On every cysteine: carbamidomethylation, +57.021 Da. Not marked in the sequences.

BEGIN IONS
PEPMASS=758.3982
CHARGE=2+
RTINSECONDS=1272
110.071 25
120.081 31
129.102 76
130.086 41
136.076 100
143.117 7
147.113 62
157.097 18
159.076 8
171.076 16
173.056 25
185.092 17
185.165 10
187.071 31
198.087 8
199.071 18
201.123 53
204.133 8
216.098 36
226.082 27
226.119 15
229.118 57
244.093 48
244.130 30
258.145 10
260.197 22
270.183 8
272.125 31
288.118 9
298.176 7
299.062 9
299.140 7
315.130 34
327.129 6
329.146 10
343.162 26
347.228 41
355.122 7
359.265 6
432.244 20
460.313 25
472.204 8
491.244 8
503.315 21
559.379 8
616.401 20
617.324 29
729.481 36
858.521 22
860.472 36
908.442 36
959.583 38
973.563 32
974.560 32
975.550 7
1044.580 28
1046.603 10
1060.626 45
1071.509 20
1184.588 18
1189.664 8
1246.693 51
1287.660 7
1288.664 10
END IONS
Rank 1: VENEAIDELGSVLK (prob. 99%)
PTMs: none
Calculated monoisotopic mass: 1514.7828 Da
Error: -0.6 ppm
Bonds covered: 10 of 13
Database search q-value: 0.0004
Protein: Valine--tRNA ligase (valS, P56000)
Location: 663-676
Measured neutral mass: 1514.782 Da
Stretches of unproven order: V1-E2, D7-E8, G10-S11
Peaks accounted for: y1 147.113, y2 260.197, y3 359.265, y5 503.315, y6 616.401, y8 860.472, y9 973.563, b2 229.118, b3 343.162, b4 472.204, y1-H2O 129.102, y1-NH3 130.086, a2 201.123, internal-GSV-H2O 226.119, internal-GSV 244.130, internal-LGS 258.145, internal-NEA 315.130, y9 isotope 974.560, y9 2nd isotope 975.550

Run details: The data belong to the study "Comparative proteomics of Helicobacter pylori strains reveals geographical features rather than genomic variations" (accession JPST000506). The digestion used trypsin.